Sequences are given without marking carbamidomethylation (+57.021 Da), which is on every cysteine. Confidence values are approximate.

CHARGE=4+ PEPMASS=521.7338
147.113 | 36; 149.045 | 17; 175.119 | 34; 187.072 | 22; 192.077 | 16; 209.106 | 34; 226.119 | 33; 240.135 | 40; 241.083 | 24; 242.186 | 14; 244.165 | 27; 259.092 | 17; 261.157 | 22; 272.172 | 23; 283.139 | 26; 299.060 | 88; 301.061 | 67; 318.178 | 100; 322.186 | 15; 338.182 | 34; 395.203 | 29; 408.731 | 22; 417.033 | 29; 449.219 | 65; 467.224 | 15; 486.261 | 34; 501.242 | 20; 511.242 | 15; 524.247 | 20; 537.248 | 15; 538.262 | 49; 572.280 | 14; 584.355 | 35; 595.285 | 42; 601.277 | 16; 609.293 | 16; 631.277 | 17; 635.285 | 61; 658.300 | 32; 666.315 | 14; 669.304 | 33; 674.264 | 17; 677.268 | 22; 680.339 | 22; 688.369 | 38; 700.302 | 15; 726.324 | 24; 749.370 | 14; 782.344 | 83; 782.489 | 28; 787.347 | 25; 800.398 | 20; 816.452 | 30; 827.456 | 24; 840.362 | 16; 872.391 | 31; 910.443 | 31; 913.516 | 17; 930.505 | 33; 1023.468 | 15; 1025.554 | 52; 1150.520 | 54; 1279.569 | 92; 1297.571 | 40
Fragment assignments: 147.113 -> y1 +K, 261.157 -> y2 +N, 318.178 -> y3 +G, 449.219 -> y4 +M, 635.285 -> y6 +DA, 782.344 -> y7 +F, 910.443 -> y8 +K, 1297.571 -> y11 +EEE, 242.186 -> b2 +LK, 486.261 -> b4 +ED, 601.277 -> b5 +D, 658.300 -> b6 +G, 787.347 -> b7 +E, 511.242 -> y9-18(2+), 1150.520 -> y10-18, 1279.569 -> y11-18
Proposed sequence: LKEDDGEEEEKFDAMGNK (99%)
Modifications: none
Calculated mass: 2082.9052 Da
Bonds covered: 12 of 17
From protein: Elongation factor 3 (SMACR_03040, A0A8S8ZNZ7)
Protein's organism: Sordaria macrospora
Order taken from the database: L1-K2, E3-D4, D13-A14

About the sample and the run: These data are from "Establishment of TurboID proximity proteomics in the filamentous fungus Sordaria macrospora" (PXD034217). This one is from Sordaria macrospora. Conditions of this sample: material: mycelium; medium: Sordaria Westergaard's medium with 50 nM biotin and 40 mg/L arginine; time: 4 days growth; treatment: biotin boost 10 µM, 30 min; extract: biotin affinity purification (Strep-Tactin). Proteins were cut into peptides with trypsin. Tandem mass spectra were obtained on Q Exactive HF. Fragments with a clear isotope pattern were recalculated as singly charged ions.